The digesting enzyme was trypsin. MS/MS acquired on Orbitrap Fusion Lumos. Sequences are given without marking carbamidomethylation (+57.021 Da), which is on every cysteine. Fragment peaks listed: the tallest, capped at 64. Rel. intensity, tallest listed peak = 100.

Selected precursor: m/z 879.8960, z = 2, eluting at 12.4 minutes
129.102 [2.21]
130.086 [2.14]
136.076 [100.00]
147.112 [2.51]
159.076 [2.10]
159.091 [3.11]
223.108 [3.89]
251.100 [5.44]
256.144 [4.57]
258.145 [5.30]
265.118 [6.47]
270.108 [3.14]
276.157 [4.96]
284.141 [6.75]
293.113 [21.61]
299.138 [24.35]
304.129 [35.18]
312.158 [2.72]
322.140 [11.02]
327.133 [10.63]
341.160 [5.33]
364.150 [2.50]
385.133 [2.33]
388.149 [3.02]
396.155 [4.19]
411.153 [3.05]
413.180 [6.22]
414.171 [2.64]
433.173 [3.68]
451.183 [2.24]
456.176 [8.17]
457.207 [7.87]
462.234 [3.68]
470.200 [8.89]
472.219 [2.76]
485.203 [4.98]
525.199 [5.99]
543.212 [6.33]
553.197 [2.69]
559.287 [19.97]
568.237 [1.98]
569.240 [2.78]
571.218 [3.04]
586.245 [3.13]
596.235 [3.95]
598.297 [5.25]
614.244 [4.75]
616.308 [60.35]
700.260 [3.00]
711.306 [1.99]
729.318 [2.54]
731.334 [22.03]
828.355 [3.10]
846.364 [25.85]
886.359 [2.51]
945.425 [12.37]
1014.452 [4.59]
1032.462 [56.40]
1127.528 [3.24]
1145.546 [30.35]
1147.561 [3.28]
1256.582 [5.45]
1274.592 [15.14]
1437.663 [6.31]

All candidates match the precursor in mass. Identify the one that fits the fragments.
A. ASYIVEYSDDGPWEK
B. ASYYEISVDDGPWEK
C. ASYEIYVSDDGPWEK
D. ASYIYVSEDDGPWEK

Option B.

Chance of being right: 0.99
Fragment matches: 147.112 is y1; 276.157 is y2; 462.234 is y3; 559.287 is y4; 616.308 is y5; 731.334 is y6; 846.364 is y7; 945.425 is y8; 1032.462 is y9; 1145.546 is y10; 1274.592 is y11; 1437.663 is y12; 159.076 is b2; 322.140 is b3; 485.203 is b4; 614.244 is b5; 129.102 is y1-H2O; 130.086 is y1-NH3; 258.145 is y2-H2O; 598.297 is y5-H2O; 828.355 is y7-H2O; 1014.452 is y9-H2O; 1127.528 is y10-H2O; 1256.582 is y11-H2O; 304.129 is b3-H2O; 596.235 is b5-H2O; 457.207 is a4; 223.108 is internal SY-CO; 251.100 is internal SY; 256.144 is internal PW-CO; 265.118 is internal YE-CO; 270.108 is internal DGP; 284.141 is internal PW; 293.113 is internal YE; 299.138 is internal YY-CO; 327.133 is internal YY; 341.160 is internal GPW; 385.133 is internal DDGP; 413.180 is internal PWE; 456.176 is internal YYE; 470.200 is internal GPWE; 543.212 is internal SYYE; 136.076 is imm. Y; 159.091 is imm. W